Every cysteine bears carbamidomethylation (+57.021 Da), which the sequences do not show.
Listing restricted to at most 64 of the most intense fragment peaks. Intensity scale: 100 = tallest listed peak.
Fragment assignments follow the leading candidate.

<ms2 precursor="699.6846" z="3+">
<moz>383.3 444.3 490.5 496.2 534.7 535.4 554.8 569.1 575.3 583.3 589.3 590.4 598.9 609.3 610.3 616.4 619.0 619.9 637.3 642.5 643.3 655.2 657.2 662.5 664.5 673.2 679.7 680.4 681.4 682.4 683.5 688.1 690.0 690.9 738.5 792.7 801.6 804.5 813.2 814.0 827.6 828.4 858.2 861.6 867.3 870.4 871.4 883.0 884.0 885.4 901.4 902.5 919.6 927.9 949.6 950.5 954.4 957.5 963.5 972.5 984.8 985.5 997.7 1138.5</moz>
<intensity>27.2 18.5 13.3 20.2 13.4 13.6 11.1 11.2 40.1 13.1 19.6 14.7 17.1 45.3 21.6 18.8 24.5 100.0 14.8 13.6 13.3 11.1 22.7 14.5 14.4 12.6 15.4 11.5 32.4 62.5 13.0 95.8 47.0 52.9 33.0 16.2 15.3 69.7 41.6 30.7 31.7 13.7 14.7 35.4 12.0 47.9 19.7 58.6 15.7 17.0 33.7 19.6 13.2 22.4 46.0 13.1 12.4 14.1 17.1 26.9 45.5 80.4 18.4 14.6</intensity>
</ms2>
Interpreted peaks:
ion	m/z
y15++	949.6
y16++	984.8
y5+	609.3
y7+	901.4
y6+	738.5
y13++	827.6
y3+	383.3
y8+	972.5
y16+++	657.2
y5+ isotope	610.3
y4+	496.2
y7+ isotope	902.5
b4+	444.3
b10++	598.9
y14++	885.4
b13++	801.6
b14++	858.2
b11++	680.4
ID: KAEDFDKYQAYELIHAR (confidence 0.99)
PTMs: none; Chemical formula: C95H141N25O29; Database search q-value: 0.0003; Taxon: Ceratopteris richardii; Order taken from the database: F5-Q9, H15-R17

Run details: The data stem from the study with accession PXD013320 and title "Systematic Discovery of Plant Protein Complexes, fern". Sample organism: Ceratopteris richardii. The sample: run type: fraction series; material: frond extract; extract: native extract, size exclusion chromatography. The protein sample was treated with trypsin for digestion. The measurements were made on Orbitrap Fusion. Fragment m/z values are accurate only to about 0.5.